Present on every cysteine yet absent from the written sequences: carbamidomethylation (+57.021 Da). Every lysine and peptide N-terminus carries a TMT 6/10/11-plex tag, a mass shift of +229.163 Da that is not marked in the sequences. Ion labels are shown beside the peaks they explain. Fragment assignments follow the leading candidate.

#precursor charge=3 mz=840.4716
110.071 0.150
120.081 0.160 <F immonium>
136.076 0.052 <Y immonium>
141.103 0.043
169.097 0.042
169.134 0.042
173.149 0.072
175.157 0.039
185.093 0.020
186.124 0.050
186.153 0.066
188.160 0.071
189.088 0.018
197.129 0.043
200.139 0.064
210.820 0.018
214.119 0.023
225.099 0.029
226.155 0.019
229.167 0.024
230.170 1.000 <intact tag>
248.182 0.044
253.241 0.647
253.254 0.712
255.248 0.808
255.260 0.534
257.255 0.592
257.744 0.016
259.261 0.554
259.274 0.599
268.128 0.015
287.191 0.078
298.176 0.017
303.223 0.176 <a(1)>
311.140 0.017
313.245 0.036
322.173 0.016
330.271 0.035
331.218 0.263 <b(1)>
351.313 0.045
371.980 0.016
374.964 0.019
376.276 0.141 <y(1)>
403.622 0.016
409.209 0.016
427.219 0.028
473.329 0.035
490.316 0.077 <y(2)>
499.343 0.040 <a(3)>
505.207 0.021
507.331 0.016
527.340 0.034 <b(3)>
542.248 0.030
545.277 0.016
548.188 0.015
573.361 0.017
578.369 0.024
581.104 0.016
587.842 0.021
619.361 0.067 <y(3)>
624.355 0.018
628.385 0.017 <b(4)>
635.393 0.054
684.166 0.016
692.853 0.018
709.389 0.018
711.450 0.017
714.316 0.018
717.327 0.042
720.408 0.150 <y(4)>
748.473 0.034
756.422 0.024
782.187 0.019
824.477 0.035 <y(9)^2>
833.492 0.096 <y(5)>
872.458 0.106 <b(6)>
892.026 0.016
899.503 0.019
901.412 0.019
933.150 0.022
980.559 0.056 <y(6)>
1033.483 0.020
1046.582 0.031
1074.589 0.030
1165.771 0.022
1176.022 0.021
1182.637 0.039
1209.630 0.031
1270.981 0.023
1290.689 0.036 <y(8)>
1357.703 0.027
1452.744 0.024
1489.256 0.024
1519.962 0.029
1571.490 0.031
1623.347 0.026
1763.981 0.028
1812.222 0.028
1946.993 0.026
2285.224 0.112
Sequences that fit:
1. TPVTEDKFYFLTENK - high, 99%
PTMs: only the fixed ones; Monoisotopic mass: 2518.3928 Da; Cleavages seen: 11 of 14; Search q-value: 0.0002; Source protein: Electron transfer flavoprotein-ubiquinone oxidoreductase (MGAL_10B066742, A0A8B6ECM9); Residues: 127-141; Neutral mass: 2518.393 Da; Order taken from the database: P2-V3, E5-D6, F8-Y9

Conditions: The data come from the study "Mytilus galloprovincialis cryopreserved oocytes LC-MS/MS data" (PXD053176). The sample derives from Mytilus galloprovincialis. The sample: material: oocytes; multiplexed conditions: seawater control, DMSO 1.5 M, ethylene glycol 1.5 M, each cryoprotectant with flash freezing or monitored slow freezing; fraction: 5. Protease used: trypsin. Source instrument: LTQ Orbitrap Elite.